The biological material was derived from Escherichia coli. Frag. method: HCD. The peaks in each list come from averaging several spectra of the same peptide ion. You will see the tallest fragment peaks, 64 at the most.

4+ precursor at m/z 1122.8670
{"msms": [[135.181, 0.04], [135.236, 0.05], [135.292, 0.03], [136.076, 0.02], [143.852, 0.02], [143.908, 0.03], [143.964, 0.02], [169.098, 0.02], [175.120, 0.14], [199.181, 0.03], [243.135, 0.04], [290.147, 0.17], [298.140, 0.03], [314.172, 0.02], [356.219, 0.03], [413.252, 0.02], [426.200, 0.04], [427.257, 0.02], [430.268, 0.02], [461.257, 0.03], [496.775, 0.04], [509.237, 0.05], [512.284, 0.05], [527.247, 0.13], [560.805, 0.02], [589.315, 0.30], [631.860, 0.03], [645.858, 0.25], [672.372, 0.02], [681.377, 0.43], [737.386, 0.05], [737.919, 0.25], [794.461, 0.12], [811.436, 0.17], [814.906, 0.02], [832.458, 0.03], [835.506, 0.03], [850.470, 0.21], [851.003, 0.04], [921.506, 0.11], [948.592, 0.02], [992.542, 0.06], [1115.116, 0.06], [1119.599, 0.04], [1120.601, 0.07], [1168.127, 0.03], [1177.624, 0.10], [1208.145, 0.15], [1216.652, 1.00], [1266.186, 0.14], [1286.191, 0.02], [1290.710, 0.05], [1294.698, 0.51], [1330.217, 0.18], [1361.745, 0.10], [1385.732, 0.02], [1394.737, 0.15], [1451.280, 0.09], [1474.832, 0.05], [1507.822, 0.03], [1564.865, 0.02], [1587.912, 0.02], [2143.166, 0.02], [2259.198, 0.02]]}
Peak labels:
- 169.10: b2
- 175.12: y1
- 243.14: int(LE)
- 290.15: y2
- 298.14: b3
- 314.17: int(LEA)
- 356.22: int(LLE)
- 426.20: b4
- 427.26: int(LLEA)
- 509.24: b5-H2O
- 527.25: b5
- 737.39: b7
- 811.44: y24(3+)
- 814.91: y16(2+)
- 832.46: b8-H2O
- 850.47: b8
- 921.51: b9
- 992.54: b10
- 1119.60: y22(2+)
- 1120.60: b11
- 1168.13: y23(2+)
- 1177.62: b12
- 1208.15: y24-NH3(2+)
- 1216.65: y24(2+)
- 1266.19: y25(2+)
- 1286.19: y26-NH3(2+)
- 1290.71: b13
- 1294.70: y26(2+)
- 1330.22: y27(2+)
- 1361.75: b14
- 1385.73: y28-H2O(2+)
- 1394.74: y28(2+)
- 1451.28: y29(2+)
- 1474.83: b15
- 1507.82: y30(2+)
- 1587.91: b16
Hits: {"PAEQTPLIAAQGIAILLEAGVPPGVVQLLPGRGETVGAQLTGDDR": "firm, 99%"}
Calculated monoisotopic mass: 4487.4388 Da
Intensity explained: 67%
Protein match: Bifunctional protein PutA (putA, P09546)
Residues: 803-847
Organism: Escherichia coli